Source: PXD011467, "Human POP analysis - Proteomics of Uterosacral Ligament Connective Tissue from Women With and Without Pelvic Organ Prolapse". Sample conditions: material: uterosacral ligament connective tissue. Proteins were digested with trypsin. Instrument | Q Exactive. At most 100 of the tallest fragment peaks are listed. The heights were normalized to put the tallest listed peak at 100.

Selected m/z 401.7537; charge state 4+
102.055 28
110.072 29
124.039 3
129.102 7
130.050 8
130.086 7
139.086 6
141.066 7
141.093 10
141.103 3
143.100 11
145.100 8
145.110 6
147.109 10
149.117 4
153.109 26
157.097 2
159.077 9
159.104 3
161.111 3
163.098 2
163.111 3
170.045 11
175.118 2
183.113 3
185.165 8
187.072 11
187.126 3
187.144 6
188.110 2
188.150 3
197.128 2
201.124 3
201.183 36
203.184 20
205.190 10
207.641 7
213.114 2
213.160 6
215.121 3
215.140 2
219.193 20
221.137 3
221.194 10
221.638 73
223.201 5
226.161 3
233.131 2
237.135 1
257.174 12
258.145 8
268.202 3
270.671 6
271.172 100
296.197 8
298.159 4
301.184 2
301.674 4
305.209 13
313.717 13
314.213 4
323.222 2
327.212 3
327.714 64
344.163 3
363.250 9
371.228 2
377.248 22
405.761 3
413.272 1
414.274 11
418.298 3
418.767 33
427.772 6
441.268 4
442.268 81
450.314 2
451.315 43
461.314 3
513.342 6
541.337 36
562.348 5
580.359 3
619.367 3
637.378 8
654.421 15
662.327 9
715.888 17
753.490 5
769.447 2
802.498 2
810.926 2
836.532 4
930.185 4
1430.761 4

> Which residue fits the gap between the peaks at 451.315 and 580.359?
Gap of 129.044 observed, consistent with residue mass 129.043 for glutamate (E).

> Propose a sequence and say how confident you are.
1) [+304.2054]-HVLVTLGEK[+304.2054], confident

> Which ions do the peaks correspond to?
b2²⁺ at 271.172, b1 at 442.268, b1²⁺ at 221.638, b3²⁺ at 327.714, y1 at 451.315, b2 at 541.337, b5-H2O²⁺ at 418.767, imm(H) at 110.072, imm(E) at 102.055, b4²⁺ at 377.248, b3 at 654.421, tag ion at 305.209, a1 at 414.274, int. GE at 187.072, int. GE-CO at 159.077, y3 at 637.378, int. VL-CO at 185.165, b5²⁺ at 427.772, a2 at 513.342, int. VL at 213.160, int. TL-CO at 187.144, y2-H2O at 562.348, b4 at 753.490, b5-H2O at 836.532, int. VT at 201.124, y2 at 580.359, int. VT-H2O at 183.113, y3-H2O at 619.367, y1²⁺ at 226.161, int. TL-H2O at 197.128, p²⁺ at 802.498, int. TL at 215.140, int. VTLG at 371.228, int. VLVT at 413.272